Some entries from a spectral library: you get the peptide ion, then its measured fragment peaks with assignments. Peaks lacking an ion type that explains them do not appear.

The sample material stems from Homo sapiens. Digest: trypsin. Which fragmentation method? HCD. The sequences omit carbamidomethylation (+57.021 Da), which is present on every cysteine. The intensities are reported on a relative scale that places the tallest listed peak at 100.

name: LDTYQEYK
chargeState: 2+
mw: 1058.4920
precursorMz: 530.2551
peaks:
  101.071: 11  # imm Q
  102.055: 13  # imm E
  129.103: 73  # y1-H2O
  130.087: 27  # y1-NH3
  136.076: 77  # imm Y
  147.113: 36  # y1
  189.088: 5  # int(DT-CO)
  201.124: 71  # a2
  217.082: 5  # int(DT)
  229.119: 78  # b2
  237.124: 29  # int(TY-CO)
  258.109: 16  # int(QE)
  265.119: 10  # int(TY)
  292.131: 11  # int(YQ)
  310.177: 36  # y2
  312.155: 3  # b3-H2O
  330.167: 12  # b3
  393.179: 5  # int(TYQ)
  439.219: 15  # y3
  549.266: 10  # y4-H2O
  550.256: 18  # y4-NH3
  567.280: 29  # y4
  730.342: 43  # y5
  814.372: 4  # y6-NH3
  831.390: 100  # y6
  928.404: 32  # y7-H2O
  946.418: 88  # y7
ID confidence: confident

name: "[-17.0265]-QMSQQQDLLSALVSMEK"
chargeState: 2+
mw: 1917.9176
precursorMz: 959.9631
peaks:
  129.102: 8  # y1-H2O
  130.086: 5  # y1-NH3
  147.113: 11  # y1
  191.085: 4  # int(MS-CO)
  198.087: 14  # int(SQ-H2O)
  215.085: 4  # a2
  216.098: 35  # int(SQ)
  219.080: 5  # int(MS)
  243.080: 9  # b2
  257.124: 16  # int(QQ)
  258.145: 16  # y2-H2O
  272.160: 5  # int(LSA)
  276.155: 17  # y2
  312.101: 4  # b3-H2O
  329.128: 12  # int(MSQ-H2O)
  330.111: 13  # b3
  344.156: 12  # int(SQQ)
  347.138: 11  # int(MSQ)
  372.151: 16  # int(QQD)
  407.195: 18  # y3
  440.160: 18  # b4-H2O
  458.170: 21  # b4
  472.215: 4  # int(SQQQ)
  475.197: 10  # int(MSQQ)
  476.215: 4  # y4-H2O
  494.228: 100  # y4
  568.213: 5  # b5-H2O
  569.206: 7  # b5-NH3
  586.229: 42  # b5
  593.296: 38  # y5
  697.260: 5  # b6-NH3
  706.379: 29  # y6
  714.284: 18  # b6
  722.379: 8  # y13-H2O²⁺
  777.416: 26  # y7
  811.302: 7  # b7-H2O
  812.288: 14  # b7-NH3
  829.313: 41  # b7
  864.449: 78  # y8
  925.374: 7  # b8-NH3
  942.398: 20  # b8
  977.534: 47  # y9
  1055.481: 9  # b9
  1090.618: 21  # y10
  1205.645: 38  # y11
  1316.682: 12  # y12-NH3
  1333.704: 24  # y12
  1444.739: 9  # y13-NH3
  1461.760: 9  # y13
ID confidence: confident

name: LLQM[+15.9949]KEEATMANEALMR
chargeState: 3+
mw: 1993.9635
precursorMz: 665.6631
peaks:
  158.093: 7  # y1-NH3
  175.120: 48  # y1
  199.182: 58  # a2
  227.176: 20  # b2
  306.161: 18  # y2
  315.131: 11  # int(ANE)
  419.244: 14  # y3
  490.286: 89  # y4
  619.323: 51  # y5
  716.339: 15  # y6-NH3
  733.373: 99  # y6
  744.345: 11  # b13-H2O²⁺
  787.382: 40  # y7-NH3
  804.414: 100  # y7
  935.446: 36  # y8
  1036.499: 20  # y9
ID confidence: confident